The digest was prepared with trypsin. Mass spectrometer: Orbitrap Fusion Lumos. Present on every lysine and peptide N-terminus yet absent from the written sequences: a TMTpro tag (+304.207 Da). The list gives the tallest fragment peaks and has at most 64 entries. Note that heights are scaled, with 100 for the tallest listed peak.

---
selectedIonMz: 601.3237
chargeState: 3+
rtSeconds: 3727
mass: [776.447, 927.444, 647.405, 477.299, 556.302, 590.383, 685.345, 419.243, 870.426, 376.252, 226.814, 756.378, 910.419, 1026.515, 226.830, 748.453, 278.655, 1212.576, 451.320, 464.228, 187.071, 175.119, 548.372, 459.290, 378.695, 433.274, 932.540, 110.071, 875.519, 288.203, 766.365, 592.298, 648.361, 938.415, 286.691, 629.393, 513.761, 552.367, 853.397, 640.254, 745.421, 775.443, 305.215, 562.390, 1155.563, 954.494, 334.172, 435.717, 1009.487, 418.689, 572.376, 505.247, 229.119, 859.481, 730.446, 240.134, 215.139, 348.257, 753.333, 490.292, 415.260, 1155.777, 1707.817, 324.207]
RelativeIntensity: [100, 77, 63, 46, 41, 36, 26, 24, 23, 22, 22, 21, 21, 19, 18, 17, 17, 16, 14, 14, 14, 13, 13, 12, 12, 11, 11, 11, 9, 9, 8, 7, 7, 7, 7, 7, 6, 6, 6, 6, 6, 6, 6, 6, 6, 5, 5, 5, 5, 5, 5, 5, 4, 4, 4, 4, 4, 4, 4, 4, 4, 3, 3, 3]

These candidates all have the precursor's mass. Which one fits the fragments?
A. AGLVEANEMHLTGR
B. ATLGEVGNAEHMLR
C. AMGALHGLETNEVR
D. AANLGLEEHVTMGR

The answer is B.

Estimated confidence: confident
Peak annotations: 110.071 = immonium H, 175.119 = y1+, 187.071 = int. GE, 215.139 = int. TL, 229.119 = int. EV, 278.655 = y4++, 288.203 = y2+, 305.215 = intact tag, 334.172 = y5-H2O++, 348.257 = a1+, 376.252 = b1+, 378.695 = y6++, 419.243 = y3+, 435.717 = y7++, 459.290 = b2-H2O+, 464.228 = y8++, 477.299 = b2+, 505.247 = y9-NH3++, 513.761 = y9++, 556.302 = y4+, 562.390 = a3+, 572.376 = b3-H2O+, 590.383 = b3+, 629.393 = b4-H2O+, 647.405 = b4+, 685.345 = y5+, 748.453 = a5+, 756.378 = y6+, 776.447 = b5+, 853.397 = y7-NH3+, 870.426 = y7+, 875.519 = b6+, 910.419 = y8-NH3+, 927.444 = y8+, 932.540 = b7+, 1009.487 = y9-NH3+, 1026.515 = y9+, 1155.563 = y10+, 1212.576 = y11+